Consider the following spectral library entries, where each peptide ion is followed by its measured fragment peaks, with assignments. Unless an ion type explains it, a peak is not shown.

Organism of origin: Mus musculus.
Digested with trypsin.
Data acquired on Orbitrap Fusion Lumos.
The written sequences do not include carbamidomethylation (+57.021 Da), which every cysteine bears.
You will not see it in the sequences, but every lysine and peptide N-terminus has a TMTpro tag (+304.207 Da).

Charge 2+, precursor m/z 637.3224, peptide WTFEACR
102.06 = 14 [E immonium]
112.09 = 20 [R-NH3 immonium]
120.08 = 40 [F immonium]
158.09 = 29 [y1-NH3]
159.09 = 25 [W immonium]
175.12 = 100 [y1]
305.22 = 29 [intact tag]
318.12 = 46 [y2-NH3]
335.15 = 12 [y2]
348.16 = 8 [FEA internal]
378.17 = 16 [TFE internal]
389.16 = 25 [y3-NH3]
406.19 = 74 [y3]
449.20 = 8 [TFEA internal]
463.30 = 19 [a1]
491.30 = 26 [b1]
535.23 = 14 [y4]
574.33 = 13 [b2-H2O]
592.34 = 41 [b2]
665.28 = 8 [y5-NH3]
682.30 = 20 [y5]
711.42 = 8 [a3]
765.34 = 7 [y6-H2O]
783.35 = 33 [y6]
840.46 = 9 [a4]
868.46 = 43 [b4]
939.49 = 12 [b5]
Confidence: 99%

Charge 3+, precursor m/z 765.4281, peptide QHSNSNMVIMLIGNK
101.07 = 10 [Q immonium]
110.07 = 43 [H immonium]
217.14 = 11 [IM-CO internal]
245.13 = 9 [IM internal]
305.22 = 30 [intact tag]
451.32 = 42 [y1]
477.74 = 21 [b6-H2O^2]
478.23 = 97 [b6-NH3^2]
543.26 = 37 [b7-H2O^2]
543.76 = 88 [b7-NH3^2]
552.27 = 14 [b7^2]
565.37 = 23 [y2]
592.79 = 43 [b8-H2O^2]
593.29 = 50 [b8-NH3^2]
601.80 = 27 [b8^2]
605.36 = 8 [y3-NH3]
622.39 = 100 [y3]
649.34 = 24 [b9-H2O^2]
658.34 = 15 [b9^2]
735.47 = 44 [y4]
979.60 = 10 [y6]
Confidence: 99%

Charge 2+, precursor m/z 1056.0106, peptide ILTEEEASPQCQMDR
175.12 = 82 [y1]
226.12 = 19 [PQ internal]
289.10 = 13 [QC internal]
305.22 = 56 [intact tag]
390.30 = 62 [a1]
418.30 = 100 [b1]
514.21 = 13 [PQCQ internal]
531.38 = 34 [b2]
549.25 = 14 [y4]
632.43 = 16 [b3]
709.28 = 21 [y5]
760.28 = 17 [PQCQMD internal]
761.48 = 22 [b4]
890.53 = 17 [b5]
917.36 = 15 [y7-NH3]
934.40 = 28 [y7]
1019.57 = 23 [b6]
1021.43 = 21 [y8]
1090.61 = 14 [b7]
1092.46 = 45 [y9]
1177.64 = 12 [b8]
1221.51 = 28 [y10]
1350.56 = 23 [y11]
1580.66 = 24 [y13]
1693.73 = 27 [y14]
Confidence: 99%